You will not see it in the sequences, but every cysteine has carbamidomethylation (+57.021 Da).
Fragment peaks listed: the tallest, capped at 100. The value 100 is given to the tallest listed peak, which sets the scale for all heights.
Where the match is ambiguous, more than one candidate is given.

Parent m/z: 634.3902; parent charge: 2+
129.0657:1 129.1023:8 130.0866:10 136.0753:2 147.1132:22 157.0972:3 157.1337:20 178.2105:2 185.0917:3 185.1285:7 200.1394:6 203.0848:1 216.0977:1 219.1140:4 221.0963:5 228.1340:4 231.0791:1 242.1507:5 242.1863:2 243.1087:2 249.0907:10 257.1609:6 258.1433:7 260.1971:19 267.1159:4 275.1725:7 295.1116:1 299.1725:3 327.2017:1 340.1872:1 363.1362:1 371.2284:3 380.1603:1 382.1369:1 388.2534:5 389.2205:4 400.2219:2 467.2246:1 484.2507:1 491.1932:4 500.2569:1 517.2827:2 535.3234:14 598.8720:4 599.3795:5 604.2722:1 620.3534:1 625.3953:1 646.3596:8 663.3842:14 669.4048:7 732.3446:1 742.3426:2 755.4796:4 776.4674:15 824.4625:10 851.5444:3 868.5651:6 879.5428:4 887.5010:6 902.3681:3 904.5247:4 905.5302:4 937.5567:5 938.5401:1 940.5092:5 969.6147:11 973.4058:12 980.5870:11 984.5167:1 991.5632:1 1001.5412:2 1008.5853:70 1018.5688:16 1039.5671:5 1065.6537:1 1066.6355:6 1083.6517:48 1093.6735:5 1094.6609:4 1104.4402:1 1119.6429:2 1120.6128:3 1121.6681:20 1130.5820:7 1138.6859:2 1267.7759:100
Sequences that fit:
- AINTLRPIEIK, very strong
Chemical formula: C57H102N16O16; Calculated mass: 1266.7660 Da; Error: -0.1 ppm; Source protein: E3 ubiquitin-protein ligase RBBP6 isoform X1 (LOC113491973, A0A7E5V9P8); Position in protein: 1398-1408; Species: Trichoplusia ni; Observed mass: 1266.766 Da; Residues whose order the peaks leave open: P7-I8
Interpreted peaks:
ion	m/z
y1-H2O	129.1023
y1-NH3	130.0866
y1	147.1132
a2	157.1337
b2	185.1285
IN-CO internal	200.1394
NT internal	216.0977
IN internal	228.1340
y2-H2O	242.1863
y2	260.1971
b3	299.1725
PIE internal	340.1872
y3-H2O	371.2284
b4	400.2219
y10++	598.8720
y5	599.3795
b6	669.4048
y6	755.4796
y7-NH3	851.5444
y7	868.5651
b8	879.5428
y8	969.6147
a9	980.5870
b9-NH3	991.5632
b9	1008.5853
y9-H2O	1065.6537
y9-NH3	1066.6355
y9	1083.6517
a10	1093.6735
b10	1121.6681
prec	1267.7759

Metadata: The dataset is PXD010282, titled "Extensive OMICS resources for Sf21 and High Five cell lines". Species in the dataset: Spodoptera frugiperda and Trichoplusia ni. Recorded for this sample: strain: High Five; material: cells; extract: tryptic peptides, high pH reversed-phase prefractionated; method: MaxQuant Andromeda peak list, HCD FTMS. Proteins were subjected to digestion with trypsin. Fragment m/z values are singly charged equivalents where a charge could be assigned, and as recorded otherwise.